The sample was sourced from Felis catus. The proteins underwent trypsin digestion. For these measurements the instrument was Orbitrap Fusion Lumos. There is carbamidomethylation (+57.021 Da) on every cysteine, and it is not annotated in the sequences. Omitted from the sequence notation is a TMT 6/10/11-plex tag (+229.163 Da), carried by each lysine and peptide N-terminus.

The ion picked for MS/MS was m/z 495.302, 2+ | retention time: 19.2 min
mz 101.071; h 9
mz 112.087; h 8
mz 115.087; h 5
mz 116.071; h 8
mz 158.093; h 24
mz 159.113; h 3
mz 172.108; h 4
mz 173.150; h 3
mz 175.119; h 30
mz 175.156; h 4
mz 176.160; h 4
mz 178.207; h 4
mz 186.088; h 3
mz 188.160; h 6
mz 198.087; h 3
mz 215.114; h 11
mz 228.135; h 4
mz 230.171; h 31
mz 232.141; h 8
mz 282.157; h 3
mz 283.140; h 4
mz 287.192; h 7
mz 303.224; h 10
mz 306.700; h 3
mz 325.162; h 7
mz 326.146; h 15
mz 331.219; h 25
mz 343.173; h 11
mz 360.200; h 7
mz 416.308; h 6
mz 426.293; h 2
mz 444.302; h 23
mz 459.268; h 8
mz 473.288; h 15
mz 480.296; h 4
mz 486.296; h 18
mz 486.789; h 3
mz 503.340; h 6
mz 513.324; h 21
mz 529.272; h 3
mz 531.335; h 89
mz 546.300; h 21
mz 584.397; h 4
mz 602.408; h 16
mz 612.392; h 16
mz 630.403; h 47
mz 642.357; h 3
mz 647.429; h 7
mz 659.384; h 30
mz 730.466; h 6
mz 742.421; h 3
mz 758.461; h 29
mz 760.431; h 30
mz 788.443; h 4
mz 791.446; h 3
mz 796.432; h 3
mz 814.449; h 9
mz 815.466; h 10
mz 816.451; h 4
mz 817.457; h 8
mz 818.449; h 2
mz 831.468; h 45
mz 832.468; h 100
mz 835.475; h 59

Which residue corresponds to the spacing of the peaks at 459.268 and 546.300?
The gap is 87.032, which matches serine (S), residue mass 87.032.

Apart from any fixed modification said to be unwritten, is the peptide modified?
No modifications to list.

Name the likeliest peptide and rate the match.
TLSVQGR
Chance of being right: 0.99

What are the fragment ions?
imm(Q) (101.071), imm(R-17) (112.087), y1-17 (158.093), y1 (175.119), int. QG (186.088), y2-17 (215.114), int. VQ (228.135), cleaved tag (230.171), y2 (232.141), a1 (303.224), b1 (331.219), y3-17 (343.173), y3 (360.200), a2 (416.308), b2-18 (426.293), b2 (444.302), y4 (459.268), prec-18^2 (486.296), prec-17^2 (486.789), a3 (503.340), b3-18 (513.324), y5-17 (529.272), b3 (531.335), y5 (546.300), a4 (602.408), b4-18 (612.392), b4 (630.403), y6-17 (642.357), y6 (659.384), a5 (730.466), b5 (758.461)

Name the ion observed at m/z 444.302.
Peak m/z 444.302 -> b2: the first 2 residues (TL), charge 1+.

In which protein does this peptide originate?
Inter-alpha-trypsin inhibitor heavy chain 4 (ITIH4, A0ABI7XZM6), residues 954 to 960.